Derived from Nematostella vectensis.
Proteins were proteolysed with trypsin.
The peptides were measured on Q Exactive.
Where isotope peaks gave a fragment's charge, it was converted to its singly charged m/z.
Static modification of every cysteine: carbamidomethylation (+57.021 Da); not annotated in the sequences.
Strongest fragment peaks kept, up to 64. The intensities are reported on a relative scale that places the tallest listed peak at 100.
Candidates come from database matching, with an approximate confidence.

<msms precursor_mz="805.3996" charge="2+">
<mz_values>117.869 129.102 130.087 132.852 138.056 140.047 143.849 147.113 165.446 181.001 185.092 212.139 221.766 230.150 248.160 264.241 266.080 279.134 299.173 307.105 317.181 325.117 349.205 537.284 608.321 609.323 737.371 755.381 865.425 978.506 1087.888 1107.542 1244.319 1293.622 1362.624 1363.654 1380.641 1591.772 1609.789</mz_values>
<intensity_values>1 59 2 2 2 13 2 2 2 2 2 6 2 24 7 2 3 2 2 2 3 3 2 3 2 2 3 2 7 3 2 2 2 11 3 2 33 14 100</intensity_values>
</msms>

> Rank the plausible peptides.
TKSGEELQEASTTTK
Confidence: 99%

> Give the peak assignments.
precursor+ = 1609.789; y1-H2O+ = 129.102; y13+ = 1380.641; b2+ = 230.150; y12+ = 1293.622; y2+ = 248.160; y8+ = 865.425; b2-H2O+ = 212.139; b3+ = 317.181; y9+ = 978.506; y5+ = 537.284; y7+ = 737.371; b13+ = 1362.624; y3+ = 349.205; y1+ = 147.113; y10+ = 1107.542; y1-NH3+ = 130.087; b3-H2O+ = 299.173; y6+ = 608.321

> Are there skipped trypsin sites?
n = 1; after K2.